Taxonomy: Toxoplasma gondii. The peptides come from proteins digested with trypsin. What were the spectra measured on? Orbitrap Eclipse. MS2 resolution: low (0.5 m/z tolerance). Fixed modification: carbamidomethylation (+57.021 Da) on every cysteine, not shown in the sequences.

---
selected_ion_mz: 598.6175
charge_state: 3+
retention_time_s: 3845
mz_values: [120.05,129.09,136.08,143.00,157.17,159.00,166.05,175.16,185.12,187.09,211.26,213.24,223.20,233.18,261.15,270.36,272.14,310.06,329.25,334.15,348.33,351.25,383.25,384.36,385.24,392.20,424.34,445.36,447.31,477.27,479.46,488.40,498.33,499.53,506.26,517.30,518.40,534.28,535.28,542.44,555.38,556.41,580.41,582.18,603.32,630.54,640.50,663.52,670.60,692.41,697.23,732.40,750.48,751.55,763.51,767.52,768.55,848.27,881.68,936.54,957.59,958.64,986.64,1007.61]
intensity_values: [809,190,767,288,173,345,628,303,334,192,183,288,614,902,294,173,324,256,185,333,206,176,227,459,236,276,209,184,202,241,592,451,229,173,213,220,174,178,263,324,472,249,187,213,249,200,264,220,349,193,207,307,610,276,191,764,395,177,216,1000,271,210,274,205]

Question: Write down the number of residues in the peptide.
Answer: The peptide has 16 residues.

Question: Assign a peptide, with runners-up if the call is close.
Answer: SVM[Oxidation]AEESYNPDGLLPR (99%)

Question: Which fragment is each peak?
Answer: 136.08 (immonium Y), 157.17 (y1-H2O+), 175.16 (y1+), 187.09 (b2+), 272.14 (y2+), 334.15 (b3+), 384.36 (y7++), 498.33 (y4+), 506.26 (a5+), 534.28 (b5+), 555.38 (y5+), 670.60 (y6+), 750.48 (b7+ or y7-NH3+), 767.52 (y7+), 768.55 (y7+ 13C)

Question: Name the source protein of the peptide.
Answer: Delta-aminolevulinic acid dehydratase (PBGS, S8F7E9), residues 404 to 419.